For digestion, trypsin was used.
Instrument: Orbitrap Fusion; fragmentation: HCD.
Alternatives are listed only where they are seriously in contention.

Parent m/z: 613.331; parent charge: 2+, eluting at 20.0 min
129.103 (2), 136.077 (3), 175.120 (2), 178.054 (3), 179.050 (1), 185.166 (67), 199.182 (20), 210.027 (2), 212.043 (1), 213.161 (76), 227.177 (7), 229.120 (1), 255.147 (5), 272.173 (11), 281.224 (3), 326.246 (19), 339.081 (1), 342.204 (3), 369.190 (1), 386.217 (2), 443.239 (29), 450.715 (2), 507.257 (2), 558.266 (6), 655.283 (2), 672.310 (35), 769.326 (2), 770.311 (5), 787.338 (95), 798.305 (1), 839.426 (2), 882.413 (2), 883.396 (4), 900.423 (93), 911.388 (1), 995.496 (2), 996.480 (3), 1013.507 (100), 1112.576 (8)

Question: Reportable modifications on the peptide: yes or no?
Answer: No.

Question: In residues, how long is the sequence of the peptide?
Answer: 11 residues.

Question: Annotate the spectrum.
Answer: 175.120 y1; 185.166 a2; 199.182 internal II-CO; 213.161 b2; 227.177 internal II; 229.120 internal ID; 255.147 y2-NH3; 272.173 y2; 326.246 b3; 342.204 internal IID; 369.190 y3-NH3; 386.217 y3; 443.239 y4; 450.715 y8^2; 507.257 y9^2; 558.266 y5; 655.283 y6-NH3; 672.310 y6; 769.326 y7-H2O; 770.311 y7-NH3; 787.338 y7; 882.413 y8-H2O; 883.396 y8-NH3; 900.423 y8; 995.496 y9-H2O; 996.480 y9-NH3; 1013.507 y9; 1112.576 y10

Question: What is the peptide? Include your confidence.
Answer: IVIIDNDGNPR (0.99)

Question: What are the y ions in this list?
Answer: y1, y2, y3, y4, y5, y6, y7, y8, y9 and y10.

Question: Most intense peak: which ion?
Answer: The ion y9 accounts for m/z 1013.507: the last 9 residues (IIDNDGNPR), charge 1+.